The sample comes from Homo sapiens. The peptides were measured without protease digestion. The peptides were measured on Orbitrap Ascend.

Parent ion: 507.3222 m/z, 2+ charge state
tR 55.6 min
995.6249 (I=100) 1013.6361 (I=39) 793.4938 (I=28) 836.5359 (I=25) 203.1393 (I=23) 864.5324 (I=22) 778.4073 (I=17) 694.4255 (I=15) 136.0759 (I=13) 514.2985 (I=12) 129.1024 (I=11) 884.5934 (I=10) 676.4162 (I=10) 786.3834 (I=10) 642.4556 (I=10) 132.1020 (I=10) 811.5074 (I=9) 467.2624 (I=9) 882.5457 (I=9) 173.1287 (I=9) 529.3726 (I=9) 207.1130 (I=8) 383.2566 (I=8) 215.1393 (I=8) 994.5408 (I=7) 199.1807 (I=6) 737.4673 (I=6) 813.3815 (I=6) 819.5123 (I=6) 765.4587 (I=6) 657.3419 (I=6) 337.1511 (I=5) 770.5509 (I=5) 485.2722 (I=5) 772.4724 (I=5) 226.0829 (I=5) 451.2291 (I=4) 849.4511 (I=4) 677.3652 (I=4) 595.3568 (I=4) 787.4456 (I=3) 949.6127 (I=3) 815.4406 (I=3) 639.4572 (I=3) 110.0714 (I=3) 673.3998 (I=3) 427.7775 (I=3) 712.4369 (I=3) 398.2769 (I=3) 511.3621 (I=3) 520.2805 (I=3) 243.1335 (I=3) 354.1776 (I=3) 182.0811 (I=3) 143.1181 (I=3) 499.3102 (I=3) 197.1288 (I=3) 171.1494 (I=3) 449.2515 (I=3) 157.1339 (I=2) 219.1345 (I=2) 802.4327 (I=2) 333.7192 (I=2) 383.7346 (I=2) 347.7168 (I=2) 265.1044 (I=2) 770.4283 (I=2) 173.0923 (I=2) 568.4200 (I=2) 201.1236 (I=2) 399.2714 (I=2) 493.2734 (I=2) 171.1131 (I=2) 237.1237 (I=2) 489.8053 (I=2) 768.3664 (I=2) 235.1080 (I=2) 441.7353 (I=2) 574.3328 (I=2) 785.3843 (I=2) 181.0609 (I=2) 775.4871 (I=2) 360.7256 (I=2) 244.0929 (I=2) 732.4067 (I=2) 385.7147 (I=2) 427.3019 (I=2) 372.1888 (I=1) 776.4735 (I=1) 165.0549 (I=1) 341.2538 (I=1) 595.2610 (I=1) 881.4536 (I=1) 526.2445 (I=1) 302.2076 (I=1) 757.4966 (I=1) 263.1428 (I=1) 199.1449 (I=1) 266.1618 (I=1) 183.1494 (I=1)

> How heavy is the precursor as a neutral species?
Neutral mass: 1012.630 Da; formula: (m/z − 1.00728) × 2.

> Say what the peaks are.
132.10 (y1); 203.14 (y2); 302.21 (y3); 529.37 (y5); 642.46 (y6); 770.55 (y7); 884.59 (y8); 244.09 (b2); 372.19 (b3); 485.27 (b4); 712.44 (b6); 811.51 (b7); 882.55 (b8); 226.08 (b2-H2O); 354.18 (b3-H2O); 467.26 (b4-H2O); 595.36 (b5-H2O); 694.43 (b6-H2O); 347.72 (b6-H2O^2); 793.49 (b7-H2O); 864.53 (b8-H2O); 1013.64 (precursor); 341.25 (internal IKV); 398.28 (internal KVVA)

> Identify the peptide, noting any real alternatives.
ENKIKVVAL, near certain

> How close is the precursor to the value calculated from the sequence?
The calculated m/z is 507.3213, so the error is +1.7 ppm.

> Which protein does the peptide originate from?
Apoptosis inhibitor 5 (API5, Q9BZZ5), residues 407 to 415.

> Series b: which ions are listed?
b2, b3, b4, b6, b7 and b8.

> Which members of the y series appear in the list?
y1, y2, y3, y5, y6, y7 and y8.